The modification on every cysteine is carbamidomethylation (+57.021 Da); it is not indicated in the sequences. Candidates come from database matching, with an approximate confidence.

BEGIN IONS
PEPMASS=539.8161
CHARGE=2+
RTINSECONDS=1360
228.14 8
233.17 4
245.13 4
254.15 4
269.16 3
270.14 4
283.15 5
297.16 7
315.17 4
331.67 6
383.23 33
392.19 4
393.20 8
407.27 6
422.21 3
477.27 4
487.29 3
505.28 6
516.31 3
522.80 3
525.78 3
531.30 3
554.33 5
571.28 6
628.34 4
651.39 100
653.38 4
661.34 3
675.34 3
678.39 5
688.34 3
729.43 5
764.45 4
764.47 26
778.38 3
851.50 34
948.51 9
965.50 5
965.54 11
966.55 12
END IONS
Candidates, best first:
1) LNSLPFFIK [99%]
Formula: C54H83N11O12
Precursor mass error: -4.3 ppm
Measured neutral mass: 1077.618 Da
Peak annotations: 228.14 -> b2, 245.13 -> int(PF), 269.16 -> y4-NH3²⁺, 297.16 -> b3-H2O, 392.19 -> int(PFF), 407.27 -> y3, 505.28 -> int(LPFF), 531.30 -> p-NH3²⁺, 554.33 -> y4, 651.39 -> y5, 764.47 -> y6, 851.50 -> y7, 948.51 -> y8-NH3, 965.54 -> y8, 966.55 -> y8 M+1

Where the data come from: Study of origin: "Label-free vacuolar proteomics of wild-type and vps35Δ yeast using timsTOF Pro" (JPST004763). The analysed material came from Saccharomyces cerevisiae. The protease used was trypsin. Instrument of acquisition: timsTOF Pro.